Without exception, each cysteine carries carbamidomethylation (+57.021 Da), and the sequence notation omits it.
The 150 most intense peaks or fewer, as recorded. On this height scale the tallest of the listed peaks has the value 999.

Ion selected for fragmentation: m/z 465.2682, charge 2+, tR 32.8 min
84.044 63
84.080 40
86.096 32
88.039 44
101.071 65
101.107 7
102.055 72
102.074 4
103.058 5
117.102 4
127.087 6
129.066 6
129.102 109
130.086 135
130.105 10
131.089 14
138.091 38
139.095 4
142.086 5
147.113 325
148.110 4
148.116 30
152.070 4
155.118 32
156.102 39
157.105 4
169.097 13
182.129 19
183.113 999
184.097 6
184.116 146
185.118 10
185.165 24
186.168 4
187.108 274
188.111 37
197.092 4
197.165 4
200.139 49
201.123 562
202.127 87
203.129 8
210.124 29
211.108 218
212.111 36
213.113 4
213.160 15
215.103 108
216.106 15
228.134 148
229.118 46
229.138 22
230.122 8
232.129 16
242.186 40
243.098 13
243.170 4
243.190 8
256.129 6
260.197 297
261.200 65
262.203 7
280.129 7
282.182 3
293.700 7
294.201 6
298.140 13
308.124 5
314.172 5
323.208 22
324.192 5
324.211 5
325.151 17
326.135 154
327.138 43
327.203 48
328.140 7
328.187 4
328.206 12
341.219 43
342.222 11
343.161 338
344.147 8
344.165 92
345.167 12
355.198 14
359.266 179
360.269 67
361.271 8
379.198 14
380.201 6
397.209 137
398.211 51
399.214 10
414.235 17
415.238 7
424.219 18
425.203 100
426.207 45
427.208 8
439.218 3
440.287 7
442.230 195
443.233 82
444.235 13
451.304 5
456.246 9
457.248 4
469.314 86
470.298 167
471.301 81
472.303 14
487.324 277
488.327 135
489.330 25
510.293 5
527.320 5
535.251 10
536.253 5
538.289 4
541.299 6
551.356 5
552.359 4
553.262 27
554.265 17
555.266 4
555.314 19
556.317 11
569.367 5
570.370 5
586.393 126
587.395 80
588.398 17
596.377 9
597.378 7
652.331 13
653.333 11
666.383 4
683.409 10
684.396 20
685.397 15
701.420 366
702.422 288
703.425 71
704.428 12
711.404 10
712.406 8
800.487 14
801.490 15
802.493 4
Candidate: EVDVQVLK
Reliability: firm, 99%
Modifications: none; Chemical formula: C41H72N10O14; Calculated monoisotopic mass: 928.5229 Da; Backbone bonds with an ion: 7 of 7; Order taken from the database: none
Marked peaks:
84.044 → immonium E-H2O
84.080 → immonium K-NH3
86.096 → immonium L/I
88.039 → immonium D
101.071 → immonium Q
101.107 → immonium K
102.055 → a1
102.074 → immonium Q iso1
103.058 → a1 iso1
129.102 → y1-H2O
130.086 → y1-NH3
130.105 → y1-H2O iso1
131.089 → y1-NH3 iso1
147.113 → y1
148.116 → y1 iso1
185.165 → internal-VL-CO
186.168 → internal-VL-CO iso1
187.108 → internal-VD-CO
188.111 → internal-VD-CO iso1
200.139 → internal-VQ-CO
201.123 → a2
202.127 → a2 iso1
203.129 → a2 iso2
211.108 → b2-H2O
212.111 → b2-H2O iso1
213.113 → b2-H2O iso2
213.160 → internal-VL
215.103 → internal-VD
216.106 → internal-VD iso1
228.134 → internal-VQ
229.118 → b2
229.138 → internal-VQ iso1
230.122 → b2 iso1
242.186 → y2-H2O
243.170 → y2-NH3
243.190 → y2-H2O iso1
260.197 → y2
261.200 → y2 iso1
262.203 → y2 iso2
293.700 → y5++
294.201 → y5++ iso1
314.172 → internal-VDV
326.135 → b3-H2O
327.138 → b3-H2O iso1
327.203 → internal-VQV
328.140 → b3-H2O iso2
328.206 → internal-VQV iso1
341.219 → internal-QVL
342.222 → internal-QVL iso1
343.161 → internal-DVQ
344.147 → b3
344.165 → internal-DVQ iso1
345.167 → internal-DVQ iso2
359.266 → y3
360.269 → y3 iso1
361.271 → y3 iso2
425.203 → b4-H2O
426.207 → b4-H2O iso1
427.208 → b4-H2O iso2
440.287 → internal-VQVL
442.230 → internal-VDVQ
443.233 → internal-VDVQ iso1
444.235 → internal-VDVQ iso2
469.314 → y4-H2O
470.298 → y4-NH3
471.301 → y4-NH3 iso1
472.303 → y4-NH3 iso2
487.324 → y4
488.327 → y4 iso1
489.330 → y4 iso2
553.262 → b5-H2O
554.265 → b5-H2O iso1
555.266 → b5-H2O iso2
569.367 → y5-NH3
586.393 → y5
587.395 → y5 iso1
588.398 → y5 iso2
652.331 → b6-H2O
683.409 → y6-H2O
684.396 → y6-NH3
685.397 → y6-NH3 iso1
701.420 → y6
702.422 → y6 iso1
703.425 → y6 iso2
704.428 → y6 iso3
800.487 → y7

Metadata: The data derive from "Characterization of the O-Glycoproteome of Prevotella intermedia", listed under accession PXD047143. In terms of species, the sample is from Prevotella intermedia ATCC 25611 = DSM 20706. The sample: strain: ATCC 25611. Proteins were subjected to digestion with trypsin. Note that the instrument was Orbitrap Fusion Lumos.